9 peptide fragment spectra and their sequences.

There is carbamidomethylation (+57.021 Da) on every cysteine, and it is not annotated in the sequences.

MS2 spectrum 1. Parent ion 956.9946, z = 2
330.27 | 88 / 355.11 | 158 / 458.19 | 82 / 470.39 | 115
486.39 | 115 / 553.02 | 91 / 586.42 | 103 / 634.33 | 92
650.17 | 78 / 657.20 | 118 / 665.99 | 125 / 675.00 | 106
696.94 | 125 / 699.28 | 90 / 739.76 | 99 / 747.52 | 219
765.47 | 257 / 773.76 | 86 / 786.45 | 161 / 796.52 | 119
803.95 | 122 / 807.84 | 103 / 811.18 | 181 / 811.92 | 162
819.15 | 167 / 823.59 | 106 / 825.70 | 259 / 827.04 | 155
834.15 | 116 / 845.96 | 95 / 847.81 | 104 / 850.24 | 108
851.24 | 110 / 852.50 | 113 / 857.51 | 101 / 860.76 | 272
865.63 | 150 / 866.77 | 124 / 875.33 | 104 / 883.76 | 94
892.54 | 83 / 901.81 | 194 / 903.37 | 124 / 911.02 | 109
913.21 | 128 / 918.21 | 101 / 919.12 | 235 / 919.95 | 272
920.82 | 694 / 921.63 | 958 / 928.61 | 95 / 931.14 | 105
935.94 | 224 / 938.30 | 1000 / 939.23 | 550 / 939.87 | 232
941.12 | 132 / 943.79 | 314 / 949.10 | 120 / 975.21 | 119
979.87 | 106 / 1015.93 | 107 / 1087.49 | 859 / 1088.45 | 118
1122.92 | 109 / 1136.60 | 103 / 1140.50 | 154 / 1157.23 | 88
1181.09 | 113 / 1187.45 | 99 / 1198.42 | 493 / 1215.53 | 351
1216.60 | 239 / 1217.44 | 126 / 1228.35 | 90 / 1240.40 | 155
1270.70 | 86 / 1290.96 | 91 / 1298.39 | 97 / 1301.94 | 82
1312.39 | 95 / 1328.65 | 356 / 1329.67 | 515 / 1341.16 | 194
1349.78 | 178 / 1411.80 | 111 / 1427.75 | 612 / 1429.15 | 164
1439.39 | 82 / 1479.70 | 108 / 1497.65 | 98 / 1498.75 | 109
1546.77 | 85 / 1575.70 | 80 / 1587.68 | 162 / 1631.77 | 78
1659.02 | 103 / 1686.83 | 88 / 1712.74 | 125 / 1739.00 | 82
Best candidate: MPTGVVLQGEDIQEAAVR (prob. 0.98)
Mods: none
Theoretical neutral mass: 1911.9724 Da
Protein match: Nudix hydrolase domain-containing protein (KP509_09G087200, A0A8T2U4F5)
Assigned peaks:
* 330.27 = b3
* 458.19 = a5
* 786.45 = y7
* 1087.49 = y10
* 1088.45 = y10+i
* 1215.53 = y11
* 1216.60 = y11+i
* 1328.65 = y12
* 1427.75 = y13
* 1479.70 = b14-H2O
* 1497.65 = b14
* 1498.75 = b14+i

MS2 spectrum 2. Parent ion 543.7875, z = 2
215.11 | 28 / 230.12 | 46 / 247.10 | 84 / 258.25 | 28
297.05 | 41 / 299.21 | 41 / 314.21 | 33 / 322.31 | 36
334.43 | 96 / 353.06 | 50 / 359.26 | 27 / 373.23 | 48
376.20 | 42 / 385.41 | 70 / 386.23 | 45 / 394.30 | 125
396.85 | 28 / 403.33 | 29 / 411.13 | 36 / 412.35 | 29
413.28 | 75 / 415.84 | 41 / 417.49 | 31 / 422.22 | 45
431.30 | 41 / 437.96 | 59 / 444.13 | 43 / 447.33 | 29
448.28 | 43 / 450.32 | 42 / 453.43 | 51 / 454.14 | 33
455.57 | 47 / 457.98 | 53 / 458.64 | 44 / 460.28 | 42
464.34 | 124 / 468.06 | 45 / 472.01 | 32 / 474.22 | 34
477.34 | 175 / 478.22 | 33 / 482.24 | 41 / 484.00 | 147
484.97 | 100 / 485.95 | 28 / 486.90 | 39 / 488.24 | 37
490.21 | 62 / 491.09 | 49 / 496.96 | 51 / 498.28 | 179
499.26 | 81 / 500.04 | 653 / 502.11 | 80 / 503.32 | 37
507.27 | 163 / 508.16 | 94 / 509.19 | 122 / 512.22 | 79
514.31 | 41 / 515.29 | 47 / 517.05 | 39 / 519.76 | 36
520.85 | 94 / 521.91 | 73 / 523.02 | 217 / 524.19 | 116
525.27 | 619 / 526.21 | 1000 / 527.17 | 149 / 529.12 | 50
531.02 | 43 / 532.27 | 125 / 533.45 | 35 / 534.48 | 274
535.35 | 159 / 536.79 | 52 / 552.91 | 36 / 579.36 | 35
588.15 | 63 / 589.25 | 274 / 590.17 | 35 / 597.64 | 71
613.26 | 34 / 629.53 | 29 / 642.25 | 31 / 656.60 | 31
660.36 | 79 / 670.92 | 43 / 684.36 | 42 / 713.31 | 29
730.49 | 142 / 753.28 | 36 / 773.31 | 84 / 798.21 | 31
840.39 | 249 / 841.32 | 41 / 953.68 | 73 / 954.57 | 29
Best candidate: DVVIADAGVLD (prob. 0.90)
Mods: none
Theoretical neutral mass: 1085.5605 Da
Protein match: Peptidyl-prolyl cis-trans isomerase (KP509_24G043400, A0A8T2RW03)
Assigned peaks:
* 215.11 = b2
* 247.10 = y2
* 314.21 = b3
* 474.22 = y5
* 498.28 = b5
* 499.26 = b5+i
* 589.25 = y6
* 590.17 = y6+i
* 613.26 = b6
* 642.25 = y7-H2O
* 660.36 = y7
* 684.36 = b7
* 773.31 = y8
* 840.39 = b9
* 841.32 = b9+i

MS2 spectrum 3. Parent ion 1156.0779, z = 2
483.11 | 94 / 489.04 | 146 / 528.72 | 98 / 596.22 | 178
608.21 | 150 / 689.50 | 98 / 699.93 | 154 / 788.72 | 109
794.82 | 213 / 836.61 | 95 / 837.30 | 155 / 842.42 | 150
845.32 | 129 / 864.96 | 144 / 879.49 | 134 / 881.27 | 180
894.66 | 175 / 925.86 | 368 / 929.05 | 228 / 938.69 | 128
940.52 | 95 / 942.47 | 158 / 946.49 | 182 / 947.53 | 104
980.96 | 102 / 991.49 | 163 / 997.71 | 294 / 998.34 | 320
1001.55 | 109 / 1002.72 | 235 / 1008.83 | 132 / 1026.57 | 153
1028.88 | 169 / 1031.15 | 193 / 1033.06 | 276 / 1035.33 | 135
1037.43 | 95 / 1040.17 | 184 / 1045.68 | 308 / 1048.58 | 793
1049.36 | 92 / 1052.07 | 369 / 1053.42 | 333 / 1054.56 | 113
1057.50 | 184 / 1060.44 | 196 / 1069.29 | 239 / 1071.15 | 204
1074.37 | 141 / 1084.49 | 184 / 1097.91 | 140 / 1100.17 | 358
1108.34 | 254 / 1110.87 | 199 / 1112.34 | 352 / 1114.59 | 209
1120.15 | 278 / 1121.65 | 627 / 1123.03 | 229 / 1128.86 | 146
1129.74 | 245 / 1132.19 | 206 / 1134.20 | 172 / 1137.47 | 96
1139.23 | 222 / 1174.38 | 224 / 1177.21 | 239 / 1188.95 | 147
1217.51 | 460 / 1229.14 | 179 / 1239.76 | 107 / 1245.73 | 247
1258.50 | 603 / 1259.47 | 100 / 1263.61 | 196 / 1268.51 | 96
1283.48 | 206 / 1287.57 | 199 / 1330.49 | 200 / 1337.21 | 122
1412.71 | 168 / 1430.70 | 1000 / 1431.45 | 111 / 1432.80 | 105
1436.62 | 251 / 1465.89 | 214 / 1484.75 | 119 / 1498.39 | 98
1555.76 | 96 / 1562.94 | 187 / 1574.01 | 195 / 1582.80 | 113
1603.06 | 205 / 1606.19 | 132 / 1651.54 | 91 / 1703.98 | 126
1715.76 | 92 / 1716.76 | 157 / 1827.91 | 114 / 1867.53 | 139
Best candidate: LLGGAAIDAVGDPLPDDTLEACK (prob. 0.90)
Mods: only the fixed ones
Theoretical neutral mass: 2310.1413 Da
Protein match: 3-isopropylmalate dehydrogenase (KP509_37G068000, A0A8T2Q8P5)
Assigned peaks:
* 483.11 = b6
* 596.22 = b7
* 938.69 = b11
* 1048.58 = y9
* 1053.42 = b12
* 1054.56 = b12+i
* 1245.73 = b14-H2O
* 1258.50 = y11
* 1259.47 = y11+i
* 1263.61 = b14
* 1430.70 = y13
* 1715.76 = y16

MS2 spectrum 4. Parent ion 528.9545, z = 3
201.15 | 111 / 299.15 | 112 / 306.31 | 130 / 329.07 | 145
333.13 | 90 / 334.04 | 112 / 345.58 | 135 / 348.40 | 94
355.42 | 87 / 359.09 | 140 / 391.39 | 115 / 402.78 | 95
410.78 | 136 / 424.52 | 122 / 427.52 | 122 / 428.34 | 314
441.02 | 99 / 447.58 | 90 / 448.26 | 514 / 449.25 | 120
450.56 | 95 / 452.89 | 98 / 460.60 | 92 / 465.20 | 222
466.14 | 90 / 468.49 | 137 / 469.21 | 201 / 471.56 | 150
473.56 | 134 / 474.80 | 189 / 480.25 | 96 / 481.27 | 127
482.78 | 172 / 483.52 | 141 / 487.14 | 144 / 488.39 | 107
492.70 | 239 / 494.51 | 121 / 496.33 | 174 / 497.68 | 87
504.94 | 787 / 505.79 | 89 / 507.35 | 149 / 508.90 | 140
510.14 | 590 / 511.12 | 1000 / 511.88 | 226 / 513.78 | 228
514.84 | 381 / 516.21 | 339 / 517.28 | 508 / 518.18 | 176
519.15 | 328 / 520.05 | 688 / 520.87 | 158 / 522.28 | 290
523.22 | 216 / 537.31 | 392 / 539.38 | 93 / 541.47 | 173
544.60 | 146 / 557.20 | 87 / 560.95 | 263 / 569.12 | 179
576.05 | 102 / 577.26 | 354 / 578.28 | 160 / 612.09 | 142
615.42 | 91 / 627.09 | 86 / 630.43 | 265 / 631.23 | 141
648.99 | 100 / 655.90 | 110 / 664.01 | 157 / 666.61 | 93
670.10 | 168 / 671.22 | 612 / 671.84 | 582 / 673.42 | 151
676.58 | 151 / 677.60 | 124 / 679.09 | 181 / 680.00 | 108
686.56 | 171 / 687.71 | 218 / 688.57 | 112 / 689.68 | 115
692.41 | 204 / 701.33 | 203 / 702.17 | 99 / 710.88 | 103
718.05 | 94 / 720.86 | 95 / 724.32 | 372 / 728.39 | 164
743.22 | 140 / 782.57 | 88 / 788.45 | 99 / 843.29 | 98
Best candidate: ARPVLPFNLEDASR (prob. 0.99)
Mods: none
Theoretical neutral mass: 1583.8420 Da
Protein match: aspartate--tRNA ligase (KP509_13G011400, A0A8T2TGJ6)
Assigned peaks:
* 333.13 = y3
* 391.39 = b7^2
* 402.78 = y7^2
* 448.26 = y4
* 449.25 = y4+i
* 504.94 = b9^2
* 537.31 = b5
* 577.26 = y5
* 578.28 = y5+i
* 627.09 = b11^2

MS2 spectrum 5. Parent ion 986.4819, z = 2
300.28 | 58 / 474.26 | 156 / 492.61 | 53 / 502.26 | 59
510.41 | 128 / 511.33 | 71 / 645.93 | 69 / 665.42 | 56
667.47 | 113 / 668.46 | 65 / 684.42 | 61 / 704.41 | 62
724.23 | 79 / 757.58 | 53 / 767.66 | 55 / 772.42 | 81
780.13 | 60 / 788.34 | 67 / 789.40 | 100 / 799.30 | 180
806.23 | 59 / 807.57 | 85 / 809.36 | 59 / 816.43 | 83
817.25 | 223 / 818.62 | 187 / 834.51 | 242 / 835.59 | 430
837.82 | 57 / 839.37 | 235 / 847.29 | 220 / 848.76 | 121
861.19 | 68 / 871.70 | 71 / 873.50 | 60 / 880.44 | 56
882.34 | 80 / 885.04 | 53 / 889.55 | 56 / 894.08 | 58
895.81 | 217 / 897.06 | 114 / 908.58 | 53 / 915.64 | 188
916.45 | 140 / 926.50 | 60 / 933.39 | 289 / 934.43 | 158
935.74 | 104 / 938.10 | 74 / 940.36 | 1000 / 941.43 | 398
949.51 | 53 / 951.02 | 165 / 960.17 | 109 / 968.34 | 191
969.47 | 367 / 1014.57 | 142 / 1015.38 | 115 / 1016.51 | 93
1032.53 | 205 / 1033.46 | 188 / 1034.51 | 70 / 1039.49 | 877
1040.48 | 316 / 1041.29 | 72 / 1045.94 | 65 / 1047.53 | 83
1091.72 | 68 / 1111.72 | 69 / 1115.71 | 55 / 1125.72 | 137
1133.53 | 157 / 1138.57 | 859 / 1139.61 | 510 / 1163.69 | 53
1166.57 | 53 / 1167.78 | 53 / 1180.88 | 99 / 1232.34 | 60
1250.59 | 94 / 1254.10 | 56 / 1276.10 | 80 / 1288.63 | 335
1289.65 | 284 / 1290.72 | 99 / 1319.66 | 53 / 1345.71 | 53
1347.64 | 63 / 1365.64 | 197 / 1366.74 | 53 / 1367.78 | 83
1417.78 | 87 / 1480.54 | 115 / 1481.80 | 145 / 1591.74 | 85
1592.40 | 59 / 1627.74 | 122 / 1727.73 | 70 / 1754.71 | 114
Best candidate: SGSLFDNIVVTDDVEYAK (prob. 0.99)
Mods: none
Theoretical neutral mass: 1970.9473 Da
Protein match: Calreticulin (KP509_13G021500, A0A8T2TC30)
Assigned peaks:
* 474.26 = b5-H2O
* 510.41 = y4
* 704.41 = b7-NH3
* 724.23 = y6
* 816.43 = b8-H2O
* 817.25 = b8-NH3
* 834.51 = b8
* 839.37 = y7
* 933.39 = b9
* 934.43 = b9+i
* 940.36 = y8
* 941.43 = y8+i
* 1014.57 = b10-H2O
* 1015.38 = b10-H2O+i
* 1032.53 = b10
* 1039.49 = y9
* 1040.48 = y9+i
* 1133.53 = b11
* 1138.57 = y10
* 1139.61 = y10+i
* 1345.71 = b13-H2O
* 1347.64 = y12-H2O
* 1365.64 = y12
* 1366.74 = y12+i
* 1591.74 = b15
* 1627.74 = y14
* 1754.71 = b16

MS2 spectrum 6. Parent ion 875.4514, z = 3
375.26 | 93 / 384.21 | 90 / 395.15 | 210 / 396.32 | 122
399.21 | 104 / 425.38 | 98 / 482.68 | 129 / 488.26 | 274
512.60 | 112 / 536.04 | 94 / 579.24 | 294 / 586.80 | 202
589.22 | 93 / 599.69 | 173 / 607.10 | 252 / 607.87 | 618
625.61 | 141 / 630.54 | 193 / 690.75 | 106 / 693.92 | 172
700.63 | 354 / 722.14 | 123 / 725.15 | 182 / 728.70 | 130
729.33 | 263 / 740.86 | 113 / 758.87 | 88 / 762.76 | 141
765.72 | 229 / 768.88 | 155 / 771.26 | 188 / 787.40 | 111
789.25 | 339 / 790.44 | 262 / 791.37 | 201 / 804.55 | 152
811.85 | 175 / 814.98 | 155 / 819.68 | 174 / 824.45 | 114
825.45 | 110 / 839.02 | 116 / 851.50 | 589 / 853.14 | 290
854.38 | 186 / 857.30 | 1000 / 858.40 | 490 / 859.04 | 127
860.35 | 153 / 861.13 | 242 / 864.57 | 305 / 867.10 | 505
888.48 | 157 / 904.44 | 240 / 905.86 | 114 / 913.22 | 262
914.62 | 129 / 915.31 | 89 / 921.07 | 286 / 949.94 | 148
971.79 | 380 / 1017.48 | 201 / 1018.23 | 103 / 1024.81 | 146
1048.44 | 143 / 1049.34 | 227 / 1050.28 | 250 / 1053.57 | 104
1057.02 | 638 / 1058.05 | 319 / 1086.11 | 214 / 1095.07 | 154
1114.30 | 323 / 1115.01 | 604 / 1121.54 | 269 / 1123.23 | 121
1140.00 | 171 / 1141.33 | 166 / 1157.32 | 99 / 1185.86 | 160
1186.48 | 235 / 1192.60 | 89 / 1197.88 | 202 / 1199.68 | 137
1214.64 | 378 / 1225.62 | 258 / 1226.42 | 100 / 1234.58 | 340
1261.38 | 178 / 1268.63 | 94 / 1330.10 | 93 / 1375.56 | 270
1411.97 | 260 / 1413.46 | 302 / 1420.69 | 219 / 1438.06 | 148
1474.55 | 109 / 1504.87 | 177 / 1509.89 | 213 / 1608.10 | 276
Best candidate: DAVILGSQEPSQWPVIDPLPSYGR (prob. 0.99)
Mods: none
Theoretical neutral mass: 2623.3282 Da
Protein match: Polygalacturonase (KP509_12G061000, A0A8T2TP40)
Assigned peaks:
* 395.15 = y3
* 399.21 = b4
* 579.24 = y5
* 700.63 = y12^2
* 789.25 = y7
* 804.55 = b15^2
* 861.13 = b16^2
* 904.44 = y8
* 921.07 = y16^2
* 1017.48 = y9
* 1057.02 = y19^2
* 1225.62 = b12 or b23^2

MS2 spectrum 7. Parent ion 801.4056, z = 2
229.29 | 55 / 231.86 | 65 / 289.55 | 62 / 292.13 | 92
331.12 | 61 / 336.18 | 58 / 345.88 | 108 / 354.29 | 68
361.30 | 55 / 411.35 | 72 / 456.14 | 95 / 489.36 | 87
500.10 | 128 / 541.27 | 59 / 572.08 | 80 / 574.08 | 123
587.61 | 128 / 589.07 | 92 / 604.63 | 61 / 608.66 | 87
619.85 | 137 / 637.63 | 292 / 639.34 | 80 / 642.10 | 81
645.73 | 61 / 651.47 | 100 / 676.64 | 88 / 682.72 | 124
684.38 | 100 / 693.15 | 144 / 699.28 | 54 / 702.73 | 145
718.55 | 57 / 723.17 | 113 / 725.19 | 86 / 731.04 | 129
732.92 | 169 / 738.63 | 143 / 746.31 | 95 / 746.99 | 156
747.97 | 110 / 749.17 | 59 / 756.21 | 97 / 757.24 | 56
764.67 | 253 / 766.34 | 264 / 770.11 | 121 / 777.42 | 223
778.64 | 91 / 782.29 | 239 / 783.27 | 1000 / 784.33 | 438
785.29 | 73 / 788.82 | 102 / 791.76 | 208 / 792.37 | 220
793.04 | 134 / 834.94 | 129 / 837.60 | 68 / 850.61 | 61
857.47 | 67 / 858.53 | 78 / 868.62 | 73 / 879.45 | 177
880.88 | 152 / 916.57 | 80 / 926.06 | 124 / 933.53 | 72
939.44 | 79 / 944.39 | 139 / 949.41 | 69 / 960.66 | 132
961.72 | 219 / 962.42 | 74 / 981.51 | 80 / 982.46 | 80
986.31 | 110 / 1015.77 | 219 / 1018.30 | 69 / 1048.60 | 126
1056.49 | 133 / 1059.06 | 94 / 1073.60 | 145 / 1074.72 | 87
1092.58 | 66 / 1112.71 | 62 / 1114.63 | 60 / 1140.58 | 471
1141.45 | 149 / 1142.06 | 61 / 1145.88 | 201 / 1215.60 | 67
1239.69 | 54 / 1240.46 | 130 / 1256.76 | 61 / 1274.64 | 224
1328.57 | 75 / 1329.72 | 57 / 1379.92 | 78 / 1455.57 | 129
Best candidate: AYGAVCTPDLFLFK (prob. 0.98)
Mods: only the fixed ones
Theoretical neutral mass: 1600.7960 Da
Protein match: Thioredoxin domain-containing protein (KP509_36G009200, A0A8T2QAN1)
Assigned peaks:
* 292.13 = b3
* 684.38 = y12^2
* 723.17 = b7
* 782.29 = y6
* 792.37 = prec-H2O^2
* 879.45 = y7
* 962.42 = y8-H2O
* 1048.60 = b10
* 1140.58 = y9
* 1141.45 = y9+i
* 1239.69 = y10
* 1455.57 = b13

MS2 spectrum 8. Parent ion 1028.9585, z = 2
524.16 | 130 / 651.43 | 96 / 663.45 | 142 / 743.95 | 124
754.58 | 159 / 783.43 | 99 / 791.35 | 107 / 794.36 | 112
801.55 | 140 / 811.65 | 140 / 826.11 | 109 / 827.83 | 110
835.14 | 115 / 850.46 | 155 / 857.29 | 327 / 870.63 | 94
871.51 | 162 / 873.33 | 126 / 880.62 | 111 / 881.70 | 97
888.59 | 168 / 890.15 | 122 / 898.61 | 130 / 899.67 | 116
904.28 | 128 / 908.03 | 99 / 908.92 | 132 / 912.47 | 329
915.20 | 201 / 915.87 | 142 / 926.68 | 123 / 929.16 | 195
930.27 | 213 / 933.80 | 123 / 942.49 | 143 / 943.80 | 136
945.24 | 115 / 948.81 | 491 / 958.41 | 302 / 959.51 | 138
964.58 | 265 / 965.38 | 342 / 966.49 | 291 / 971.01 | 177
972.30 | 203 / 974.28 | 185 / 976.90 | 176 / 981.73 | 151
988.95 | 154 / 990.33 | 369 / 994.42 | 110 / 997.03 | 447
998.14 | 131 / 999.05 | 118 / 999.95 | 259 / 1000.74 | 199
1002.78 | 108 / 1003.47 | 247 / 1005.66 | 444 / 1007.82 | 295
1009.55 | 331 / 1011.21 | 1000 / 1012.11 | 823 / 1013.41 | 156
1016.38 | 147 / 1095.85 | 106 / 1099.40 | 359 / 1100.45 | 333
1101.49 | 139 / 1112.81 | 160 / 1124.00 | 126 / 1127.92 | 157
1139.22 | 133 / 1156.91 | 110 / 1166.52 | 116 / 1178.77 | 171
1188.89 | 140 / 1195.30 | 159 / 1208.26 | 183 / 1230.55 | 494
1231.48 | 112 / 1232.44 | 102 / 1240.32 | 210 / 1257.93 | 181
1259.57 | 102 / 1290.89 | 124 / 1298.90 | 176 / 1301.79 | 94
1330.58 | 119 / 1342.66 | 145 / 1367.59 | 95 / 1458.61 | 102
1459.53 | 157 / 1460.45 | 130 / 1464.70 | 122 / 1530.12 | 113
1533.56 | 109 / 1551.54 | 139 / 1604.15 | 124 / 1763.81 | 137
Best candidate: LQEDIDLM(+15.99)ANMGWDAYR (prob. 0.85)
Mods: oxidation on M8
Theoretical neutral mass: 2055.9030 Da
Protein match: Beta-glucosidase (KP509_11G082200, A0A8T2TRM4)
Assigned peaks:
* 524.16 = y4
* 974.28 = b8
* 1230.55 = y10
* 1231.48 = y10+i
* 1330.58 = b12-NH3
* 1458.61 = y12
* 1533.56 = b13

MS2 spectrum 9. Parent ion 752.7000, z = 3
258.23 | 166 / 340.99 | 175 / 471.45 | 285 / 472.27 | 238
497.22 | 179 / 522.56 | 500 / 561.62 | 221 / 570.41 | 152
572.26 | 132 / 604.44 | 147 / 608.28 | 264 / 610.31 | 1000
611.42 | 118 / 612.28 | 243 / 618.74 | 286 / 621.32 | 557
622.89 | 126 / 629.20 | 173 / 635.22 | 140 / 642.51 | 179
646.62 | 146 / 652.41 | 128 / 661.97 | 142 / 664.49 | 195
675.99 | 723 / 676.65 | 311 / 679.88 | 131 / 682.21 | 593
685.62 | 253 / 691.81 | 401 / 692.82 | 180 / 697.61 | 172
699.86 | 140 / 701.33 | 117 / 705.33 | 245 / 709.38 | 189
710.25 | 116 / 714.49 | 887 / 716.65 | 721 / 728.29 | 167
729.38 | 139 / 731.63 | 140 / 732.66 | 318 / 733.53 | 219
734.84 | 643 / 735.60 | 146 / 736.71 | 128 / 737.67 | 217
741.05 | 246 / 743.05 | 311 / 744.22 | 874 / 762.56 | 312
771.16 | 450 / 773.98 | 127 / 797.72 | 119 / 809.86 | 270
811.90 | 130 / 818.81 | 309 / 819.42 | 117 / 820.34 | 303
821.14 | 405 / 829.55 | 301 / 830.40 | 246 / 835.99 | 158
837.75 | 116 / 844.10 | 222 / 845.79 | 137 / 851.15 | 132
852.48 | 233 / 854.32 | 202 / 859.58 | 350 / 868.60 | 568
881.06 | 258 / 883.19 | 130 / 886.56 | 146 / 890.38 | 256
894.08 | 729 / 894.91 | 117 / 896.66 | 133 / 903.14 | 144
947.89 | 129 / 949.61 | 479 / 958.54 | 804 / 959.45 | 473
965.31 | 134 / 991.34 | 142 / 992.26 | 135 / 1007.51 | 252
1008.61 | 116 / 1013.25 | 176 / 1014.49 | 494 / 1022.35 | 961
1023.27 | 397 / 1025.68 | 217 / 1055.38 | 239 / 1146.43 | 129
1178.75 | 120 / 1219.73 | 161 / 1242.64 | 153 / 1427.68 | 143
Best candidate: LVQEFVLGTYDSDATADFHK (prob. 0.99)
Mods: none
Theoretical neutral mass: 2255.0746 Da
Protein match: Protein OS-9 homolog (KP509_13G096800, A0A8T2TG05)
Assigned peaks:
* 635.22 = y11^2
* 682.21 = y18^3
* 701.33 = y6-NH3
* 714.49 = y13^2
* 734.84 = b13^2
* 771.16 = y14^2
* 820.34 = y15^2 or b15^2
* 829.55 = b7
* 886.56 = b8
* 894.08 = y16^2
* 958.54 = y17^2
* 991.34 = y9
* 1022.35 = y18^2
* 1055.38 = b19^2
* 1427.68 = y13

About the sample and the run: Species of origin: Ceratopteris richardii. Frozen fronds powdered, extracted in Tris/NaCl/NP40 buffer, fractionated by SEC (BioSep SEC-s4000), SP3 bead digestion with trypsin, C18 desalting, Orbitrap Fusion data-dependent CID, 75 min gradient. Proteolytic enzyme: trypsin. The experiment used Orbitrap Fusion as its mass spectrometer. Fragment tolerance: 0.5 m/z.